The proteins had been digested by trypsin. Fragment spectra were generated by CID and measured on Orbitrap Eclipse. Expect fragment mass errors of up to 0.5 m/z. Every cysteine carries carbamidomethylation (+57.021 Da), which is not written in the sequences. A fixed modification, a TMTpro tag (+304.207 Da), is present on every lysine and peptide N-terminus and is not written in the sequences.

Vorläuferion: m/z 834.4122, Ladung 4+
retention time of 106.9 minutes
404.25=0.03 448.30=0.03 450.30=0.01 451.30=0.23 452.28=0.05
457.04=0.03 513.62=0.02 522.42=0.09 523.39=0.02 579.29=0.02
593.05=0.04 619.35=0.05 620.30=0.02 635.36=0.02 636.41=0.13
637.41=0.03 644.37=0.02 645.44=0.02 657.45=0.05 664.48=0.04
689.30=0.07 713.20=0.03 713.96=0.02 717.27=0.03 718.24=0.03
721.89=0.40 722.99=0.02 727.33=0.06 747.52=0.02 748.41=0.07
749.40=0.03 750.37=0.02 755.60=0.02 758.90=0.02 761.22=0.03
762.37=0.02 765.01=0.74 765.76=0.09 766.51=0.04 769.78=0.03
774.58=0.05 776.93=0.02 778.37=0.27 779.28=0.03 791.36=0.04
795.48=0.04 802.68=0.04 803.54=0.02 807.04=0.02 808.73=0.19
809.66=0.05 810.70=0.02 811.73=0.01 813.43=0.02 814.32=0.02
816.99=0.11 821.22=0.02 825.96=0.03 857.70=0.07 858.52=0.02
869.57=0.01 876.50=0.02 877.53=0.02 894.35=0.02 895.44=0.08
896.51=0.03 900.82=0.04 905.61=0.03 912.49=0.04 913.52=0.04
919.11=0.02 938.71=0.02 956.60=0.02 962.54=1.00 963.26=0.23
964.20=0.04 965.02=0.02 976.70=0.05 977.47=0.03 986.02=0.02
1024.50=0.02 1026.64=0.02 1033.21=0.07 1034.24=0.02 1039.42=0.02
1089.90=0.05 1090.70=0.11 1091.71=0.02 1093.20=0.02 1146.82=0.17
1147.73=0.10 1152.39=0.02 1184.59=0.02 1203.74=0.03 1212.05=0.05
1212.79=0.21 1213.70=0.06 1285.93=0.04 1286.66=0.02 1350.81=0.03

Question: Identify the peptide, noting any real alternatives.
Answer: NQEYETLDHLECDLNLMFENAK (99%)

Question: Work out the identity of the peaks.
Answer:
y(1)+	451.30
y(1)+ iso1	452.28
y(2)+	522.42
y(2)+ iso1	523.39
y(3)+	636.41
y(3)+ iso1	637.41
y(5)-NH3+	895.44
y(5)-NH3+ iso1	896.51
y(5)+	912.49
b(16)++	1146.82

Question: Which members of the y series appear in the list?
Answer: y1, y2, y3 and y5.